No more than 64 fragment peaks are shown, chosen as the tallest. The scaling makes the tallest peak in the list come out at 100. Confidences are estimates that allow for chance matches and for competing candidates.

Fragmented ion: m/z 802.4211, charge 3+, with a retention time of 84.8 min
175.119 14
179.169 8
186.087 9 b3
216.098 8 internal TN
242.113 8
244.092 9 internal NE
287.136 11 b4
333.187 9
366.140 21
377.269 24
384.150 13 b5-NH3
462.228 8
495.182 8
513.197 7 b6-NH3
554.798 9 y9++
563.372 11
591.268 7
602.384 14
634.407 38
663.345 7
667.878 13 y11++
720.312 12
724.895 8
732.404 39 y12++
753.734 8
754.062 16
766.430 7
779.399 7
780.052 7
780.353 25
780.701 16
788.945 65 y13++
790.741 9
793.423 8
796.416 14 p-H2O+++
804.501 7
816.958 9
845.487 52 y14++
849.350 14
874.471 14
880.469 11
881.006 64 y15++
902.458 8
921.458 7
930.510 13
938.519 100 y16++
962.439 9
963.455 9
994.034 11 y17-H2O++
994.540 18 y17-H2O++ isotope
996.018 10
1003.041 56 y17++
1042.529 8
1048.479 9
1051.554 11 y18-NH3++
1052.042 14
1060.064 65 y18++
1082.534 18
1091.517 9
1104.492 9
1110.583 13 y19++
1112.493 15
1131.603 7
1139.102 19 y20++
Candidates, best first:
  GAGTNEDALIEILTTRTSRQMK [99%]
Modified residues: none
Calculated mass: 2404.2380 Da
Mass error: +1.4 ppm
Explained intensity: 55%
Protein's organism: Homo sapiens

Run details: Species sampled: Homo sapiens. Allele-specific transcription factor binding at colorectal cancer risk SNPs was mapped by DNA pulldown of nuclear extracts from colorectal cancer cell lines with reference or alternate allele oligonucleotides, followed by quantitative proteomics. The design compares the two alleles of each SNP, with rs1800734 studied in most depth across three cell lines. The protease here was trypsin. Ions fragmented via HCD.